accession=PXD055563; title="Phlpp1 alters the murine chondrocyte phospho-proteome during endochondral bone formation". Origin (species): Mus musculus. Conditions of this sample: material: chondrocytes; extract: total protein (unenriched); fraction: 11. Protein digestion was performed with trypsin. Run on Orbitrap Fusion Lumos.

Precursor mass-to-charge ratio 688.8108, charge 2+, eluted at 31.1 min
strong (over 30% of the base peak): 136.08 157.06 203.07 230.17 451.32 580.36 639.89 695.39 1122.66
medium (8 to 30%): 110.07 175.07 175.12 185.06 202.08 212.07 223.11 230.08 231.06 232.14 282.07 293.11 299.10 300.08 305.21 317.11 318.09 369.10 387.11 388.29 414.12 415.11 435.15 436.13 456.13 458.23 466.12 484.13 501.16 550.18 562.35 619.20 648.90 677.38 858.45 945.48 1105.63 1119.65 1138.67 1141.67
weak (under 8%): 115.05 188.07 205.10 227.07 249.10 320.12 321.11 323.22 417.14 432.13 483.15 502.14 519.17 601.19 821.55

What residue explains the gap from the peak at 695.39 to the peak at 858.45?
Gap of 163.06 observed, consistent with residue mass 163.06 for tyrosine (Y).

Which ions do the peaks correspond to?
* 451.32 = y1 +K[TMTpro]
* 580.36 = y2 +E
* 695.39 = y3 +D
* 858.45 = y4 +Y
* 945.48 = y5 +S
* 203.07 = b2 +SD
* 318.09 = b3 +D
* 432.13 = b4 +N
* 519.17 = b5 +S
* 562.35 = y2-H2O
* 677.38 = y3-H2O
* 185.06 = b2-H2O
* 300.08 = b3-H2O
* 414.12 = b4-H2O
* 415.11 = b4-NH3
* 501.16 = b5-H2O
* 502.14 = b5-NH3
* 175.07 = a2
* 202.08 = int NS
* 230.08 = int DN
* 231.06 = int DD
* 299.10 = int DNS-H2O
* 317.11 = int DNS
* 136.08 = Imm-Y
* 305.21 = whole tag

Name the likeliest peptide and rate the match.
SDDNSYDEK[TMTpro] - firm

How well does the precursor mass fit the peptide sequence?
Theoretical m/z 688.8105; mass error +0.5 ppm.

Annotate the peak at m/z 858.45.
m/z 858.45 corresponds to y4, i.e. the last 4 residues (YDEK), charge 1+.

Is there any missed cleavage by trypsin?
Zero.

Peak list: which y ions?
y1, y2, y3, y4 and y5.